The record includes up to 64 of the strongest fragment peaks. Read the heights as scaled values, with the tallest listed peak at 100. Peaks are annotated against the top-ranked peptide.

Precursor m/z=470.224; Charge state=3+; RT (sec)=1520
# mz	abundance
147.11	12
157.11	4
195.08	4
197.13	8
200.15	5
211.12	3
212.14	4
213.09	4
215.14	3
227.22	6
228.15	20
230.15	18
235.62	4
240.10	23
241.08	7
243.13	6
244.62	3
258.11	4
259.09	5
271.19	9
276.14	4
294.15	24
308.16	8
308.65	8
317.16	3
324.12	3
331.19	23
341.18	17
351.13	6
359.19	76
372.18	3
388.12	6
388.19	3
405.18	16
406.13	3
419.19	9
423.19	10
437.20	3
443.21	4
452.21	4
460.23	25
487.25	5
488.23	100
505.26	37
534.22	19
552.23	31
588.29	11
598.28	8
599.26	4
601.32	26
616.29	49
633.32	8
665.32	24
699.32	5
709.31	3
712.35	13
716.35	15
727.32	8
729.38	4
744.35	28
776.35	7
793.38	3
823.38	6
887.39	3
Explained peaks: [(147.11, "y1 +K"), (294.15, "y2 +M[Oxidation]"), (423.19, "y3 +E"), (552.23, "y4 +E"), (665.32, "y5 +L"), (793.38, "y6 +Q"), (228.15, "b2 +RA"), (359.19, "b3 +M"), (488.23, "b4 +E"), (244.62, "b4 2+"), (616.29, "b5 +Q"), (308.65, "b5 2+"), (744.35, "b6 +Q"), (230.15, "y2-CH4SO"), (276.14, "y2-H2O"), (405.18, "y3-H2O"), (534.22, "y4-H2O"), (601.32, "y5-CH4SO"), (729.38, "y6-CH4SO"), (776.35, "y6-NH3"), (388.19, "y6-H2O 2+"), (452.21, "y7-H2O 2+"), (211.12, "b2-NH3"), (235.62, "b4-H2O 2+"), (598.28, "b5-H2O"), (599.26, "b5-NH3"), (727.32, "b6-NH3"), (200.15, "a2"), (331.19, "a3"), (460.23, "a4"), (588.29, "a5"), (716.35, "a6"), (215.14, "int LE-CO"), (240.10, "int EQ-H2O"), (241.08, "int EE-H2O"), (243.13, "int LE"), (258.11, "int EQ"), (259.09, "int EE"), (372.18, "int LEE"), (388.12, "int EEM[Oxidation]-H2O"), (406.13, "int EEM[Oxidation]")]
Candidate: RAMEQQLEEM[Oxidation]K
Conf.: almost certain
Elemental formula: C56H97N17O21S2
Matched intensity: 79%
Bond coverage: 9 of 10
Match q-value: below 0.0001
Residues whose order the peaks leave open: R1-A2

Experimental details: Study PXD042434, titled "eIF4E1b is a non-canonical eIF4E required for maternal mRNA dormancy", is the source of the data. Sample species: Danio rerio. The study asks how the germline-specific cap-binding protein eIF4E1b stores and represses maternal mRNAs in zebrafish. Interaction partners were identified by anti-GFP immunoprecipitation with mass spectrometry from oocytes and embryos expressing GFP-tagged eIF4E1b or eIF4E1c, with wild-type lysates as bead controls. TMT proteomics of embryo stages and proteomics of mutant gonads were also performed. The peptides result from digestion with trypsin. Tandem mass spectra were obtained by HCD.